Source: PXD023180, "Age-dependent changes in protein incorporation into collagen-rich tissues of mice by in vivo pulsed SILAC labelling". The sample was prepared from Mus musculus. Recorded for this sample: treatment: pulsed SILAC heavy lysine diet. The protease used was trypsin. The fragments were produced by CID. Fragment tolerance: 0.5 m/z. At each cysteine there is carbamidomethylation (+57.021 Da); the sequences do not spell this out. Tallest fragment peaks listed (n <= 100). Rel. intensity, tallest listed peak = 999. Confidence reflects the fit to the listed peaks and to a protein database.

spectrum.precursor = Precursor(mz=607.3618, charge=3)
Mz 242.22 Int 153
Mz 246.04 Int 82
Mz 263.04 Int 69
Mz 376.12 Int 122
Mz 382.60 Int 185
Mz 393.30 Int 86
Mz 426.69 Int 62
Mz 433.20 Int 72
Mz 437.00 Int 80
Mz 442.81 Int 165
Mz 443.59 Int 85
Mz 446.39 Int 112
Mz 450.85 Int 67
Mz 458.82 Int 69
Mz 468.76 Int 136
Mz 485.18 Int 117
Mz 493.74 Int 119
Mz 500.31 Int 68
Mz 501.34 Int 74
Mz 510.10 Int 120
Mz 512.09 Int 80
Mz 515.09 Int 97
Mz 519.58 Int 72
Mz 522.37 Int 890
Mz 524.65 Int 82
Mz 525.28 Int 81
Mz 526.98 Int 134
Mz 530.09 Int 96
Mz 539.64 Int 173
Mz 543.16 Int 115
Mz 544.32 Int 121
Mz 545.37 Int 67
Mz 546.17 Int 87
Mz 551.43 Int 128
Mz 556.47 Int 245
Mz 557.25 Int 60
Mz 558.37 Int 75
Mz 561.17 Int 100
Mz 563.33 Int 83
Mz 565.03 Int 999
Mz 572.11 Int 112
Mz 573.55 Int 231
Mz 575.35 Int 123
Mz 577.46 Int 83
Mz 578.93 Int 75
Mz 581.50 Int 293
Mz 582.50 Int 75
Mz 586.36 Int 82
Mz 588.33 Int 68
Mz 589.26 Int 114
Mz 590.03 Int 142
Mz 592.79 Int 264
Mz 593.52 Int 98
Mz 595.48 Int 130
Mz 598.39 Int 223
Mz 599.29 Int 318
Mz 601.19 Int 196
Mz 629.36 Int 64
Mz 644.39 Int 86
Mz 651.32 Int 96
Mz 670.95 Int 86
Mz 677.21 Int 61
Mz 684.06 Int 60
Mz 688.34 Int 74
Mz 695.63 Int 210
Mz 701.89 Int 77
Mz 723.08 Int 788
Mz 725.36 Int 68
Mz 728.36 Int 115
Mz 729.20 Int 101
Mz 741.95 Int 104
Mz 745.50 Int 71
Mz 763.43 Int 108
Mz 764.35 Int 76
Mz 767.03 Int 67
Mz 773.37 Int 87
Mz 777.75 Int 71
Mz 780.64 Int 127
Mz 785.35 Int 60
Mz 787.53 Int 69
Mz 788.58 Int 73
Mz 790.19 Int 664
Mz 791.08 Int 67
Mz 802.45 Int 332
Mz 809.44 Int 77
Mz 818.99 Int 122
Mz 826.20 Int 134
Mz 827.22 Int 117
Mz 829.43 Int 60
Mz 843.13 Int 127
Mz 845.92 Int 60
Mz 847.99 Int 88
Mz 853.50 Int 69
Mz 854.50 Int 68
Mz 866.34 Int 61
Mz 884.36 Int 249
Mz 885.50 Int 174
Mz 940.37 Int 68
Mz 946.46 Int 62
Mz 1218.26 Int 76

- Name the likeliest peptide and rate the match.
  {"IQK(+6.02)PTLDK(+6.02)PSAETFVK(+6.02)": 0.99}

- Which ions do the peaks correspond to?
  500.31 y4, 629.36 y5, 787.53 y7, 884.36 y8, 442.81 y8²⁺, 510.10 y9²⁺, 723.08 y13²⁺, 790.19 y14²⁺, 242.22 b2, 376.12 b3, 802.45 b7, 468.76 b8²⁺, 561.17 b10²⁺, 885.50 y8 isotope

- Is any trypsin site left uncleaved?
  None present.

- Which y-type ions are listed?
  y4, y5, y7, y8, y9, y13 and y14.